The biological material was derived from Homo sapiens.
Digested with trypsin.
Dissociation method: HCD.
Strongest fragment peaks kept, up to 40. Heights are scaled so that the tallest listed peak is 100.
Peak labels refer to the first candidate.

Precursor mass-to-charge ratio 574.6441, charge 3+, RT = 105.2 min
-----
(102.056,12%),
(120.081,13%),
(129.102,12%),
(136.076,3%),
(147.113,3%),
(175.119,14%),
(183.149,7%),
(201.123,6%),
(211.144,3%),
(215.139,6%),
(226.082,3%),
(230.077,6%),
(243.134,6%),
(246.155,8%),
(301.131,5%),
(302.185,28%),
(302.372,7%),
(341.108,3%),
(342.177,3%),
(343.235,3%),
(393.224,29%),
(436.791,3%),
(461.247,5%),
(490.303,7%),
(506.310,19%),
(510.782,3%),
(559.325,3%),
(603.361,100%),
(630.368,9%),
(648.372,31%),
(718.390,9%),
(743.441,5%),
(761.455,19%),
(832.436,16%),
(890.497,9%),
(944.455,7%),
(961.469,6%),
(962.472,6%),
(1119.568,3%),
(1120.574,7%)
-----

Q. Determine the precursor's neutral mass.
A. That works out to 1720.910 Da: (m/z − 1.00728) × 3.

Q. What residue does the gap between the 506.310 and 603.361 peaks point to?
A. A residue mass of 97.053, that of proline (P), matches the observed gap of 97.051.

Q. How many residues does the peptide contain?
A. Residue count: 15.

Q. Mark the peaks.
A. 175.119 [y1 +R], 246.155 [y2 +A], 393.224 [y3 +F], 506.310 [y4 +L], 603.361 [y5 +P], 302.185 [y5^2], 718.390 [y6 +D], 832.436 [y7 +N], 961.469 [y8 +E], 343.235 [b3 +KTI], 490.303 [b4 +F], 648.372 [b6 +SA], 761.455 [b7 +L], 890.497 [b8 +E], 1119.568 [b10 +ND], 944.455 [y8-NH3], 559.325 [b5-H2O], 630.368 [b6-H2O], 743.441 [b7-H2O], 183.149 [internal PL-CO], 211.144 [internal PL], 215.139 [internal TI], 230.077 [internal ND], 243.134 [internal LE], 102.056 [imm(E)], 120.081 [imm(F)], 962.472 [y8 M+1]

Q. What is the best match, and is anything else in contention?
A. KTIFSALENDPLFAR (confident)

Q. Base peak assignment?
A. m/z 603.361 corresponds to y5, i.e. the last 5 residues (PLFAR), charge 1+.

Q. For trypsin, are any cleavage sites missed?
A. Missed cleavage count: 1; located after K1.

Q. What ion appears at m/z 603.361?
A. m/z 603.361 is labelled y5, which refers to the last 5 residues (PLFAR), charge 1+.